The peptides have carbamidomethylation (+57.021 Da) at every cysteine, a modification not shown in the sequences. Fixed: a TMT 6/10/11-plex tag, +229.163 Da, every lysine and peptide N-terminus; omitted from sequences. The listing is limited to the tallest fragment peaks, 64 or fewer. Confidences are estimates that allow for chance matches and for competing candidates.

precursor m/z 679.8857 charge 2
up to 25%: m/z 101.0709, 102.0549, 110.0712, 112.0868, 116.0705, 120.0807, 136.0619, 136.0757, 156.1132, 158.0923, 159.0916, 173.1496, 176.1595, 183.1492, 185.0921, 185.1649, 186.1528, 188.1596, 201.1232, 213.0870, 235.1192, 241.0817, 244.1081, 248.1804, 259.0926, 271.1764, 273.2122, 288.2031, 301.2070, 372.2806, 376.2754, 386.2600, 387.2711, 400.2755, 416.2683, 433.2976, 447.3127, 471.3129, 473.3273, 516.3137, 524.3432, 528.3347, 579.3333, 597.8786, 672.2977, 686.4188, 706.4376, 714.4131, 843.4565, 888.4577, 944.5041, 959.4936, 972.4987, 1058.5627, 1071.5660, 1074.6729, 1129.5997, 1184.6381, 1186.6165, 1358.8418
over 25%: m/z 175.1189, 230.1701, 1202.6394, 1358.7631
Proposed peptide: AVAGWEEVLR
Reliability: near certain
Mods: only the fixed ones; Precursor error: +0.9 ppm; Explained intensity: 67%; Bonds covered: 9 of 9; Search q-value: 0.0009; Protein: ATP-dependent RNA helicase DHX30 (DHX30, Q7L2E3); Taxon: Homo sapiens; Order not fixed by the main ion series: none
Peak assignments:
imm. E	102.0549
imm. R-NH3	112.0868
y1-NH3	158.0923
imm. W	159.0916
y1	175.1189
tag ion	230.1701
y2-NH3	271.1764
a1	273.2122
y2	288.2031
b1	301.2070
a2	372.2806
y3	387.2711
b2	400.2755
b3	471.3129
y4	516.3137
b4	528.3347
a5	686.4188
b5	714.4131
b6	843.4565
y7	888.4577
a7	944.5041
y8	959.4936
b7	972.4987
y9	1058.5627
b8	1071.5660
prec	1358.7631

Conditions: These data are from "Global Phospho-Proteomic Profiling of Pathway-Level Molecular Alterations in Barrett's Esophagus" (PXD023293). Material from Homo sapiens was analysed. The sample: material: esophageal biopsy; multiplexed: Barrett's esophagus, paired adjacent normal and non-Barrett's control biopsies. Digestion protease: trypsin. Spectra from Q Exactive HF-X. Where isotope peaks gave a fragment's charge, it was converted to its singly charged m/z.